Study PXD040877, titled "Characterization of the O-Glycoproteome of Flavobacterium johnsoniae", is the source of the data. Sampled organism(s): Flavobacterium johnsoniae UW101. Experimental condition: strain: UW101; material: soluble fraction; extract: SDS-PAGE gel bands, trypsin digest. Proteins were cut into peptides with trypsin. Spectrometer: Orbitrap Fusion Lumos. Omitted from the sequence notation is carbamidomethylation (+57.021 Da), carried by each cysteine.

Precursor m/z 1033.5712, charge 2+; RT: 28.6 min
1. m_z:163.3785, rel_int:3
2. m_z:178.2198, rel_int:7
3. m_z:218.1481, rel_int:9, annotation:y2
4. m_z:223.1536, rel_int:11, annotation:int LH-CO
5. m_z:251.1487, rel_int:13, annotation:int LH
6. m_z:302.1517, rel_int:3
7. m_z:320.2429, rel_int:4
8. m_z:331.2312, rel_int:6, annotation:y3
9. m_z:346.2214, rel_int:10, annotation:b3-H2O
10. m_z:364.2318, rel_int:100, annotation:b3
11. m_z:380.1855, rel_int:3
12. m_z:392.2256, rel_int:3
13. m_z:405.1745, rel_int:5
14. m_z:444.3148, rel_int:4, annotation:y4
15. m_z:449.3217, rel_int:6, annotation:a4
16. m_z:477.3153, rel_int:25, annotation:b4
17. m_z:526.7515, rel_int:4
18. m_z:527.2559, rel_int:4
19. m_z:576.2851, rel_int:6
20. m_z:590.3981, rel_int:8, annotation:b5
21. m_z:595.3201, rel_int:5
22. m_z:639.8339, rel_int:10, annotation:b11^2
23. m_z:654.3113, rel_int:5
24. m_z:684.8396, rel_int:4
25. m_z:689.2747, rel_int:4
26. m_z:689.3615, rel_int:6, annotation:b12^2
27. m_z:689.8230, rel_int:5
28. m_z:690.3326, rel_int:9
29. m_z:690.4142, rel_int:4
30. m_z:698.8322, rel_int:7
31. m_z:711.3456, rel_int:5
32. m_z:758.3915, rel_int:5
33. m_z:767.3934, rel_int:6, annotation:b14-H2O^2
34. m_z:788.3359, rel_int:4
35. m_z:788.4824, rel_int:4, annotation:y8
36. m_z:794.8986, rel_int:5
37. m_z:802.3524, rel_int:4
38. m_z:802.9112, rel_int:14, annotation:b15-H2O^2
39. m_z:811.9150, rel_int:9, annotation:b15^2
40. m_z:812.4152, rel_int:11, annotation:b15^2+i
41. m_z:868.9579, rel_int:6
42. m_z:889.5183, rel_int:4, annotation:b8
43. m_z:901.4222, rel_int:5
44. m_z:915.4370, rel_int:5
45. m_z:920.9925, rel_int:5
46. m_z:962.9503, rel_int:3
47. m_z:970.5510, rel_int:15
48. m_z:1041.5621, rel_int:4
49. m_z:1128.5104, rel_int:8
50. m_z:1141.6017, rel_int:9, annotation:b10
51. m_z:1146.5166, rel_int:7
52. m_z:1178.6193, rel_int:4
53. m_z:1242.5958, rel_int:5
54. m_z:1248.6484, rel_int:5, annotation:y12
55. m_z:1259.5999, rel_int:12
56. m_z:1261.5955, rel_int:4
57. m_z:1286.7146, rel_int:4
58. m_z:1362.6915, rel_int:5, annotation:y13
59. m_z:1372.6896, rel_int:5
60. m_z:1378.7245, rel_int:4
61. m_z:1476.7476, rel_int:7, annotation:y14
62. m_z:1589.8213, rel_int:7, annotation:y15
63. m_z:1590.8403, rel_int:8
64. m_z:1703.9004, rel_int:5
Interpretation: LLHIINNAHDHVSSALIAK
Assignment confidence: confident, 99%
Molecular formula: C92H152N28O26
Intensity explained: 57%
Bond coverage: 12 of 18
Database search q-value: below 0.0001
Protein match: DUF4393 domain-containing protein (Fjoh_3573, A5FDZ0)
Location: 106-124
Protein's organism: Flavobacterium johnsoniae
Observed mass: 2065.128 Da
Residues whose order the peaks leave open: L1-H3, H9-D10, S13-A15, A18-K19